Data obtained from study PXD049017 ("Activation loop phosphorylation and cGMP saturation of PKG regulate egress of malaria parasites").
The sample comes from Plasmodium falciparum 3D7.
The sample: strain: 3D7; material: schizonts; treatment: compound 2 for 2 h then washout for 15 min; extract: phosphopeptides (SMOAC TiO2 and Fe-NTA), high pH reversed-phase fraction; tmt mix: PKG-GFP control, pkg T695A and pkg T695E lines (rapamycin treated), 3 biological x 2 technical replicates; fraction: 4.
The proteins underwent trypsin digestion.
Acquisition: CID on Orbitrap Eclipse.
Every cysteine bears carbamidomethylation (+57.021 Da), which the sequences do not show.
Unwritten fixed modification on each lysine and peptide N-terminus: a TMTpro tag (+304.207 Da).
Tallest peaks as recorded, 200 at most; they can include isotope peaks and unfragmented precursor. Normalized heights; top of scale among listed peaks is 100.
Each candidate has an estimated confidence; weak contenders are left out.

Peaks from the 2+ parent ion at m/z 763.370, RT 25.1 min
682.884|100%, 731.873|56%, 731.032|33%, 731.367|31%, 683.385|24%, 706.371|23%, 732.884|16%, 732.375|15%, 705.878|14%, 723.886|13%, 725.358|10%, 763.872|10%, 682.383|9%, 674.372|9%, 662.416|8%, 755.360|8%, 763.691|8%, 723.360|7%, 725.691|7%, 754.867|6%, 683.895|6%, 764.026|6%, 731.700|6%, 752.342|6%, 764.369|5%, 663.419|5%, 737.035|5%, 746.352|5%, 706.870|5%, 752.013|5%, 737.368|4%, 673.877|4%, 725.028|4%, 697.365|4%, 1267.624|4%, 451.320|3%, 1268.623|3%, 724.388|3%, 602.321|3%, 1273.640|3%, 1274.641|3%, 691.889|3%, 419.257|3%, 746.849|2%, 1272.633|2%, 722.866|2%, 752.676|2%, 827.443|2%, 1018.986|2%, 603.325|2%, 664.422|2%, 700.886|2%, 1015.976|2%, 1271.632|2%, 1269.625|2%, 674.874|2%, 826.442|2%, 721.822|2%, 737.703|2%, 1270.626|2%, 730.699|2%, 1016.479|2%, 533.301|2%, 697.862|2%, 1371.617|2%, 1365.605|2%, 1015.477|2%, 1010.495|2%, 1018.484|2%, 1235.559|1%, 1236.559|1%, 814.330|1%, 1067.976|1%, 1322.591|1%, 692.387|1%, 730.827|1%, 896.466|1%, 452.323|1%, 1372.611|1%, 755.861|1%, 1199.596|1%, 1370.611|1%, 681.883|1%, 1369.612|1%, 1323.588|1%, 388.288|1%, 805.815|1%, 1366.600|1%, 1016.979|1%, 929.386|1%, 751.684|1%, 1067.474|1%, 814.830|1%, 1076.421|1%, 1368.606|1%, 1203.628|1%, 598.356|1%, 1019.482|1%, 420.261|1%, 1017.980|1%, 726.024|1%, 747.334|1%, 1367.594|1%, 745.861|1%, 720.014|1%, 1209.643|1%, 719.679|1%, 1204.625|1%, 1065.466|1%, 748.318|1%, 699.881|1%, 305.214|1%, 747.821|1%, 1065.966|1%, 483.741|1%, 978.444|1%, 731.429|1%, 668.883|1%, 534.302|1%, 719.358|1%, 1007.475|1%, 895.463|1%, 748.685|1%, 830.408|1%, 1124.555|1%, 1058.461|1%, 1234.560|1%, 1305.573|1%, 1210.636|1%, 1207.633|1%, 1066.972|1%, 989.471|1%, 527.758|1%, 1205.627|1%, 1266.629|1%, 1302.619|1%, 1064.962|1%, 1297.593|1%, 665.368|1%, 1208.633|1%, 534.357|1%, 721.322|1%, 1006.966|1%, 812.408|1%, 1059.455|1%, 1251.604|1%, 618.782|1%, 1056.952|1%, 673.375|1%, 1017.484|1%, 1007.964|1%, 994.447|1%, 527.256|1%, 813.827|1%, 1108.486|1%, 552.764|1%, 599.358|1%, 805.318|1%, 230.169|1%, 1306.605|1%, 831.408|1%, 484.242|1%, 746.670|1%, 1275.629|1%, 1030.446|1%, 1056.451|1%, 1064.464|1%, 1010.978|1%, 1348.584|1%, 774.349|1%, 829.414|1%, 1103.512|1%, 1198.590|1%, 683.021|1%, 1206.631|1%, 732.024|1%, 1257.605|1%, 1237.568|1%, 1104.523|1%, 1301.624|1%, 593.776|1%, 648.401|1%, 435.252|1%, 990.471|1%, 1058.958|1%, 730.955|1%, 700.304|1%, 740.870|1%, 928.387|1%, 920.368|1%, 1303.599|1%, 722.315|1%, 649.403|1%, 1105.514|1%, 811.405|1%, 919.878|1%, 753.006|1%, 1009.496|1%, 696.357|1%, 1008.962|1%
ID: NNS(ph)NNM(ox)K (fairly confident)
Formula: C46[13C]14H103N14[15N]4O23PS
Intensity explained: 8%
Cleavages seen: 5 of 6
Order taken from the database: none
Annotated peaks: 451.32: y1; 598.36: y2; 826.44: y4; 419.26: b1; 533.30: b2; 700.30: b3; 928.39: b5; 534.36: y2-CH4SO; 648.40: y3-CH4SO; 895.46: y5-H3PO4; 602.32: b3-H3PO4; 830.41: b5-H3PO4; 731.37: prec-CH4SO++; 305.21: whole tag; 420.26: b1 isotope; 452.32: y1 isotope; 534.30: b2 isotope; 599.36: y2 isotope; 603.33: b3-H3PO4 isotope; 831.41: b5-H3PO4 isotope